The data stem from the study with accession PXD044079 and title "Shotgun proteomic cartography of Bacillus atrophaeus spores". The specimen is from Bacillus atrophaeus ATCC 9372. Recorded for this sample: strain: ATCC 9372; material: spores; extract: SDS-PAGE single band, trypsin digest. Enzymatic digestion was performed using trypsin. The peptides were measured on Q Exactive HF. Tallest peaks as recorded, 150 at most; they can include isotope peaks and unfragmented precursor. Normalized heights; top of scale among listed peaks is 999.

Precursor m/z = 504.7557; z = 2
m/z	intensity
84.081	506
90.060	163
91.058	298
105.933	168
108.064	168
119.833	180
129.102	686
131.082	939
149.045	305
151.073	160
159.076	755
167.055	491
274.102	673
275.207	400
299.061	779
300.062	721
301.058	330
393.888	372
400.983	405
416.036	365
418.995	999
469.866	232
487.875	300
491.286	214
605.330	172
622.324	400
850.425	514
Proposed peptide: SADLMTDKK
Confidence: near certain, 99%
Modifications: none; Molecular formula: C41H73N11O16S; Precursor mass error: +1.1 ppm; Intensity explained: 43%; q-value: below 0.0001; Source protein: Large ribosomal subunit protein uL23 (rplW, A0ABM5M3R8); Location: 17-25; Measured neutral mass: 1007.497 Da; Order not shown by the fragments: S1-A2, T6-D7
Fragment matches:
m/z 84.081: immonium K-NH3
m/z 129.102: y1-H2O
m/z 131.082: a2
m/z 159.076: b2
m/z 274.102: b3
m/z 275.207: y2
m/z 491.286: y4
m/z 622.324: y5
m/z 850.425: y7